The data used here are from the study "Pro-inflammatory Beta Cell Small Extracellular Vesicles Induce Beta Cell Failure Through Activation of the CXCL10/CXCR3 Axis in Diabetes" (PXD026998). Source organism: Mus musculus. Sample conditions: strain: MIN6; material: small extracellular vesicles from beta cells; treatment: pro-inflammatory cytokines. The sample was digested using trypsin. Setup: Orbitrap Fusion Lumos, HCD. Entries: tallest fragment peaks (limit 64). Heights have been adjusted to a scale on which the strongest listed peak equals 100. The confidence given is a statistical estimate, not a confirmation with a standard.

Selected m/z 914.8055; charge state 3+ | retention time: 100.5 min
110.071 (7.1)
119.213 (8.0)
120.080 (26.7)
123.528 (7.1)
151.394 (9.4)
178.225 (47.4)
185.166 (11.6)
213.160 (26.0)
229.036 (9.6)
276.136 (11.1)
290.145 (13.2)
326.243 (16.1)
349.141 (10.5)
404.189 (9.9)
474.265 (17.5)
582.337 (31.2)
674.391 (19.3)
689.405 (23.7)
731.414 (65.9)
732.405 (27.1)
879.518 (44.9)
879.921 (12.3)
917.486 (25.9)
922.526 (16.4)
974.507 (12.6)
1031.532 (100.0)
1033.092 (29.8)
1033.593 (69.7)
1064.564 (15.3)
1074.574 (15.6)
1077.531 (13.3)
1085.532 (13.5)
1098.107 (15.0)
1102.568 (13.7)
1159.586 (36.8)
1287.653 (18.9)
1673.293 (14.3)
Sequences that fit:
1. VLLFGDSITQFSFQQGGWGSLLADR (almost certain, 99%)
Formula: C126H188N32O37
Monoisotopic mass: 2741.3813 Da
Mass error: +4.9 ppm
Bonds covered: 13 of 24
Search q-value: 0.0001
Organism: Mus musculus
Peak identities:
ion	m/z
y10	1031.532
y7	731.414
y11	1159.586
b7	732.405
immonium F	120.080
b2	213.160
y8	917.486
y6	674.391
y12	1287.653
y4	474.265
b3	326.243
b10	1074.574
y2	290.145
y9	974.507
a2	185.166
internal-QF	276.136